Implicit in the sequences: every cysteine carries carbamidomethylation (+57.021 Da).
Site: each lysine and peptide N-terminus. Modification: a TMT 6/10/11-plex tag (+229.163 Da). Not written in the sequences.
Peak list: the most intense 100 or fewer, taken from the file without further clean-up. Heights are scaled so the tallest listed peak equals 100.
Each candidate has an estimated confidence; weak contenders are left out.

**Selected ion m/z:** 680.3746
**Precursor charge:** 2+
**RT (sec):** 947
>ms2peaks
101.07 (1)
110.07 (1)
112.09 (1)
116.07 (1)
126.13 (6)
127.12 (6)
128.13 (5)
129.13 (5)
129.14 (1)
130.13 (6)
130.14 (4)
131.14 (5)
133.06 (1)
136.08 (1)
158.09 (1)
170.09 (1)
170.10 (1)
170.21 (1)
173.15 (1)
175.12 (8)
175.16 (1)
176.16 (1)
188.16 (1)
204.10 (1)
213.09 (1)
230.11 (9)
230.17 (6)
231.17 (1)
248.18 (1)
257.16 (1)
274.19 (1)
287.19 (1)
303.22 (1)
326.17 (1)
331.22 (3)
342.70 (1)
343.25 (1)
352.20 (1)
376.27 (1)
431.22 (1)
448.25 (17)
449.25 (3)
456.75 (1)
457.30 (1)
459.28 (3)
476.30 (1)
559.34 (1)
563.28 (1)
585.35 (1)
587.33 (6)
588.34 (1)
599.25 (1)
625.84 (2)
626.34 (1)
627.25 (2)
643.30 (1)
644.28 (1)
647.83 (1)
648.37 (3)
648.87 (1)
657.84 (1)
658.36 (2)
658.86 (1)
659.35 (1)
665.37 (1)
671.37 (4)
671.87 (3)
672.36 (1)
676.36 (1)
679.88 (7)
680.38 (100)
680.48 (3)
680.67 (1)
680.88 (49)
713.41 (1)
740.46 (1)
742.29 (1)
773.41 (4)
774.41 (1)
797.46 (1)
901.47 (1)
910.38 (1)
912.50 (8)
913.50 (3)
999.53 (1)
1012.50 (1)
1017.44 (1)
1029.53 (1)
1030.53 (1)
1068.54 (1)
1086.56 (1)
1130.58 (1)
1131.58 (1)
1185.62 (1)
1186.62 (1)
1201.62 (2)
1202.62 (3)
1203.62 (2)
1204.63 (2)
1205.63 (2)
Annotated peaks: Q immonium = 101.07 | R-NH3 immonium = 112.09 | reporter = 126.13 | reporter = 127.12 | reporter = 128.13 | reporter = 129.13 | reporter = 129.14 | reporter = 130.13 | reporter = 130.14 | reporter = 131.14 | y1-NH3 = 158.09 | y1 = 175.12 | intact tag = 230.17 | intact tag isotope = 231.17 | y2-NH3 = 257.16 | y2 = 274.19 | a1 = 303.22 | int. PLD = 326.17 | b1 = 331.22 | y4-NH3 = 431.22 | y4 = 448.25 | y4 isotope = 449.25 | b2 = 459.28 | a3 = 559.34 | y5 = 563.28 | b3 = 587.33 | b3 isotope = 588.34 | precursor-H2O 2+ = 671.37 | precursor-H2O 2+ isotope = 671.87 | precursor-H2O 2+ 2nd isotope = 672.36 | y6 = 676.36 | precursor 2+ = 680.38 | precursor 2+ isotope = 680.88 | y7 = 773.41 | y7 isotope = 774.41 | b5 = 797.46 | y8 = 901.47 | b6 = 912.50 | b6 isotope = 913.50 | b7 = 999.53 | y9-NH3 = 1012.50 | y9 = 1029.53 | y9 isotope = 1030.53 | b8-H2O = 1068.54 | b8 = 1086.56 | b9 = 1185.62 | b9 isotope = 1186.62
Potential peptides:
1) TQQPLDSSVR | firm
PTMs: only the fixed ones
Theoretical neutral mass: 1358.7357 Da
Precursor mass error: -0.8 ppm
Bonds covered: 9 of 9
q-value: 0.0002

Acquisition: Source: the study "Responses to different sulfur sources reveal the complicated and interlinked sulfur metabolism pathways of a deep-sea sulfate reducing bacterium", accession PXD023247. Organism: Oceanidesulfovibrio marinus. Recorded for this sample: run type: fraction series; strain: CS1; material: cells. Digestion of the proteins employed trypsin. Spectra from Q Exactive Plus, fragmentation method HCD.